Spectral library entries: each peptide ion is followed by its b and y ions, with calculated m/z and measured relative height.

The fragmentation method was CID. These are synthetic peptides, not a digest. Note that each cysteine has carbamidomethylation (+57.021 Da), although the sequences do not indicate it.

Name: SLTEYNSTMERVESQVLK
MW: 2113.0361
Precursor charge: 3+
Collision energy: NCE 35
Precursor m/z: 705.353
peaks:
201.123 -> 1 b2
244.166 -> 1 y4++
260.197 -> 1 y2
302.171 -> 2 b3
352.203 -> 1 y6++
359.265 -> 1 y3
431.214 -> 1 b4
479.788 -> 2 y8++
487.324 -> 1 y4
544.309 -> 4 y9++
574.356 -> 2 y5
594.277 -> 1 b5
609.829 -> 3 y10++
656.796 -> 1 b11++
660.353 -> 4 y11++
703.869 -> 1 y12++
708.320 -> 1 b6
760.891 -> 15 y13++
770.851 -> 1 b13++
795.352 -> 1 b7
802.467 -> 1 y7
814.367 -> 1 b14++
842.422 -> 42 y14++
878.396 -> 1 b15++
896.400 -> 1 b8
906.943 -> 31 y15++
927.931 -> 1 b16++
957.467 -> 100 y16++
958.568 -> 29 y8
984.473 -> 1 b17++
1027.440 -> 1 b9
1156.483 -> 1 b10
1218.651 -> 1 y10
1312.584 -> 1 b11
$$$$

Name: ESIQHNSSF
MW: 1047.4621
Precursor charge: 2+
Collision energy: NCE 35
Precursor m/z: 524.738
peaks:
166.086 -> 100 y1
217.082 -> 7 b2
253.118 -> 76 y2
296.130 -> 1 y5++
298.145 -> 1 b5++
330.166 -> 4 b3
340.150 -> 9 y3
355.167 -> 1 b6++
360.159 -> 3 y6++
398.683 -> 6 b7++
416.701 -> 36 y7++
442.199 -> 67 b8++
454.193 -> 11 y4
458.225 -> 10 b4
460.217 -> 6 y8++
591.252 -> 76 y5
595.283 -> 14 b5
709.326 -> 15 b6
719.311 -> 40 y6
796.358 -> 53 b7
832.395 -> 20 y7
883.390 -> 83 b8
919.427 -> 2 y8
$$$$

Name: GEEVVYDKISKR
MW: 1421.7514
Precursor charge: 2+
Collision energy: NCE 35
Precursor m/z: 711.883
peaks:
303.214 -> 3 y2
316.114 -> 19 b3
373.730 -> 1 y6++
390.246 -> 15 y3
415.182 -> 19 b4
455.261 -> 8 y7++
503.330 -> 18 y4
504.795 -> 19 y8++
514.251 -> 11 b5
517.264 -> 1 b9++
554.330 -> 40 y9++
618.851 -> 53 y10++
631.425 -> 71 y5
677.314 -> 7 b6
683.372 -> 5 y11++
746.452 -> 36 y6
792.341 -> 9 b7
909.515 -> 100 y7
920.436 -> 2 b8
1008.584 -> 61 y8
1033.520 -> 14 b9
1107.652 -> 9 y9
1120.552 -> 4 b10
1236.695 -> 3 y10
1248.647 -> 13 b11
$$$$

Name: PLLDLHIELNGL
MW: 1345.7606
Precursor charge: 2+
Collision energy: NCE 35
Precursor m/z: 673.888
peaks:
189.123 -> 1 y2
211.144 -> 10 b2
303.166 -> 12 y3
324.228 -> 6 b3
345.203 -> 2 b6++
398.222 -> 14 y7++
401.745 -> 2 b7++
416.250 -> 7 y4
439.255 -> 22 b4
466.266 -> 16 b8++
512.277 -> 1 y9++
522.808 -> 32 b9++
545.293 -> 17 y5
552.339 -> 17 b5
568.819 -> 2 y10++
579.830 -> 100 b10++
608.340 -> 38 b11++
625.361 -> 2 y11++
658.377 -> 11 y6
689.398 -> 26 b6
795.436 -> 15 y7
802.482 -> 49 b7
908.520 -> 13 y8
931.525 -> 55 b8
1023.547 -> 12 y9
1044.609 -> 48 b9
1136.631 -> 26 y10
1158.652 -> 8 b10
1215.673 -> 4 b11
1249.715 -> 3 y11
$$$$

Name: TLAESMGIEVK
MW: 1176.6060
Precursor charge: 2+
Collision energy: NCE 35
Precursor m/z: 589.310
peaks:
215.139 -> 19 b2
246.181 -> 4 y2
273.168 -> 1 y5++
286.176 -> 6 b3
375.224 -> 14 y3
415.219 -> 8 b4
482.244 -> 5 y9++
488.308 -> 4 y4
502.251 -> 4 b5
538.786 -> 3 y10++
545.329 -> 19 y5
633.291 -> 5 b6
676.370 -> 11 y6
690.313 -> 2 b7
763.402 -> 26 y7
803.397 -> 9 b8
892.444 -> 24 y8
932.439 -> 5 b9
963.482 -> 100 y9
1031.508 -> 8 b10
1076.566 -> 1 y10
$$$$

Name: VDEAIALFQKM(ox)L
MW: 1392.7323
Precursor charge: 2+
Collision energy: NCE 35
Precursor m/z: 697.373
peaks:
215.103 -> 7 b2
279.137 -> 32 y2
344.145 -> 7 b3
398.225 -> 1 y6++
407.232 -> 41 y3
415.182 -> 21 b4
433.744 -> 1 y7++
490.286 -> 2 y8++
528.266 -> 48 b5
535.291 -> 37 y4
558.308 -> 45 b10++
590.326 -> 8 y10++
599.304 -> 51 b6
647.839 -> 7 y11++
682.359 -> 94 y5
712.388 -> 66 b7
795.443 -> 59 y6
859.456 -> 45 b8
866.480 -> 100 y7
979.565 -> 20 y8
987.515 -> 48 b9
1050.602 -> 9 y9
1115.609 -> 87 b10
1179.644 -> 3 y10
1262.645 -> 10 b11
1294.671 -> 1 y11
$$$$

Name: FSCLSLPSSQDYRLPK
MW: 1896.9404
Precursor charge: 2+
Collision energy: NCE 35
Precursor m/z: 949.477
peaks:
357.250 -> 2 y3
395.138 -> 3 b3
508.222 -> 1 b4
513.351 -> 3 y4
547.285 -> 1 y9++
595.254 -> 2 b5
595.812 -> 4 y10++
652.354 -> 1 y11++
676.414 -> 19 y5
695.870 -> 2 y12++
708.339 -> 6 b6
752.412 -> 3 y13++
771.356 -> 4 b13++
791.441 -> 7 y6
805.391 -> 5 b7
832.427 -> 6 y14++
875.943 -> 9 y15++
876.425 -> 6 b15++
892.423 -> 3 b8
919.500 -> 10 y7
979.455 -> 1 b9
1006.532 -> 4 y8
1093.564 -> 8 y9
1190.616 -> 100 y10
1222.541 -> 8 b11
1303.700 -> 13 y11
1385.604 -> 1 b12
1390.733 -> 15 y12
1503.817 -> 3 y13
1541.705 -> 3 b13
1654.789 -> 10 b14
1663.847 -> 1 y14
1750.879 -> 1 y15
1751.842 -> 1 b15
$$$$

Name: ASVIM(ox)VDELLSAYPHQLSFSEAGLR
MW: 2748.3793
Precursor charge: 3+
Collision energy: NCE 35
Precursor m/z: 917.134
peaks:
288.203 -> 1 y2
345.224 -> 2 y3
371.229 -> 2 b4
390.206 -> 1 y7++
416.262 -> 2 y4
490.264 -> 2 y9++
518.264 -> 3 b5
545.304 -> 2 y5
554.293 -> 1 y10++
617.333 -> 5 b6
622.823 -> 35 y11++
632.336 -> 3 y6
671.349 -> 63 y12++
732.360 -> 5 b7
752.881 -> 98 y13++
779.405 -> 4 y7
788.399 -> 25 y14++
821.911 -> 3 b15++
831.915 -> 100 y15++
861.402 -> 4 b8
866.437 -> 11 y8
888.457 -> 37 y16++
942.482 -> 2 b17++
974.486 -> 7 b9
979.521 -> 4 y9
985.998 -> 2 b18++
1059.532 -> 2 b19++
1087.570 -> 13 b10
1103.048 -> 1 b20++
1107.579 -> 10 y10
1174.602 -> 3 b11
1203.088 -> 2 b22++
1231.599 -> 1 b23++
1244.638 -> 1 y11
1245.640 -> 9 b12
1246.628 -> 36 y22++
1288.141 -> 1 b24++
1341.691 -> 6 y12
1408.703 -> 8 b13
1504.754 -> 1 y13
1505.756 -> 2 b14
1575.791 -> 1 y14
1662.823 -> 1 y15
$$$$

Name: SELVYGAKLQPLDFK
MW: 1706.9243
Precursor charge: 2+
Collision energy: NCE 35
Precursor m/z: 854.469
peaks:
294.181 -> 38 y2
330.166 -> 23 b3
409.208 -> 11 y3
429.234 -> 10 b4
481.271 -> 1 b9++
494.795 -> 1 y8++
522.292 -> 3 y4
530.313 -> 1 y9++
545.301 -> 1 b10++
558.824 -> 3 y10++
592.298 -> 5 b5
619.345 -> 100 y5
640.356 -> 21 y11++
649.319 -> 2 b6
650.369 -> 1 b12++
689.890 -> 32 y12++
707.882 -> 1 b13++
720.356 -> 13 b7
746.432 -> 53 y13++
747.404 -> 17 y6
781.417 -> 5 b14++
810.953 -> 3 y14++
848.451 -> 1 b8
860.488 -> 15 y7
961.535 -> 26 b9
988.583 -> 34 y8
1059.620 -> 17 y9
1089.594 -> 60 b10
1116.641 -> 77 y10
1186.647 -> 1 b11
1279.704 -> 62 y11
1299.731 -> 7 b12
1378.773 -> 8 y12
1414.758 -> 71 b13
1491.857 -> 1 y13
1561.826 -> 5 b14
1620.900 -> 1 y14
$$$$